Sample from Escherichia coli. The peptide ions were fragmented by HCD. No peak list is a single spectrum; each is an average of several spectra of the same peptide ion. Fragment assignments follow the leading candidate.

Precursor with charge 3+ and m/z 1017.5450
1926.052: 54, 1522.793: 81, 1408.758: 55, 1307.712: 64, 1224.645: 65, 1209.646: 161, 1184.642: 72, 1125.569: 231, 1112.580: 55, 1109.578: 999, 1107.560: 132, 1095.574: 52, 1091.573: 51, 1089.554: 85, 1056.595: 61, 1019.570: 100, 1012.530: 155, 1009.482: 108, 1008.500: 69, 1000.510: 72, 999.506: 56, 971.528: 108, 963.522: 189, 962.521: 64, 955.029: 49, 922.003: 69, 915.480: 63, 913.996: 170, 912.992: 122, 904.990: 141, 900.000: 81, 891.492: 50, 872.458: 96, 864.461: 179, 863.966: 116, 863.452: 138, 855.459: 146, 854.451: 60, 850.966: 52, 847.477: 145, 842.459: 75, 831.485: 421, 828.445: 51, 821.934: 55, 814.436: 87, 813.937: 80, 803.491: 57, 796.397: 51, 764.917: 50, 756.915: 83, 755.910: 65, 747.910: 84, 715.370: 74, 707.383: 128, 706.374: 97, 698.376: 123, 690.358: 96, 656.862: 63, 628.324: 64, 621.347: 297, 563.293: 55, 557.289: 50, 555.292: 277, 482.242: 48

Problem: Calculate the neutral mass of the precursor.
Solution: 3049.613 Da, i.e. (m/z − 1.00728) × 3.

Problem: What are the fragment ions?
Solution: {"int(PGAQQ)": 482.242, "y4": 557.289, "y10^2+": 563.293, "b5": 621.347, "y5": 628.324, "b12^2+": 656.862, "b13-H2O^2+": 698.376, "b13^2+": 707.383, "b14-H2O^2+": 747.910, "b14^2+": 756.915, "a7": 803.491, "b15^2+": 813.937, "b15^2+ isotope": 814.436, "y7": 828.445, "b7": 831.485, "b16-H2O^2+": 855.459, "b16^2+": 864.461, "b17-H2O^2+": 904.990, "b17^2+": 913.996, "y8": 915.480, "b18-NH3^2+": 955.029, "b18^2+": 963.522, "y9": 1012.530, "b10": 1056.595, "y10-H2O": 1107.560, "y10": 1125.569, "b11": 1184.642, "y11": 1224.645, "b25-NH3^2+": 1307.712, "b18": 1926.052}

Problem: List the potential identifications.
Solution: LVHRDPLPGAQQTVNTVVP[Oxidation]PSLSAHC[Carbamidomethyl]LK (90%) / LVHRDPLPGAQQTVNTVVPP[Oxidation]SLSAHC[Carbamidomethyl]LK (5%)
The fragments leave the site open.

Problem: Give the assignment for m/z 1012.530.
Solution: m/z 1012.530 is due to y9, that is, the last 9 residues (PSLSAHCLK), charge 1+.

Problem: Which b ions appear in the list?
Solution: b5, b7, b10, b11, b12, b13, b14, b15, b16, b17 and b18.

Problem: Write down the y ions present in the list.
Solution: y4, y5, y7, y8, y9, y10 and y11.

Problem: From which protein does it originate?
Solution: Magnesium-transporting ATPase, P-type 1 (mgtA, P0ABB8), residues 17 to 44.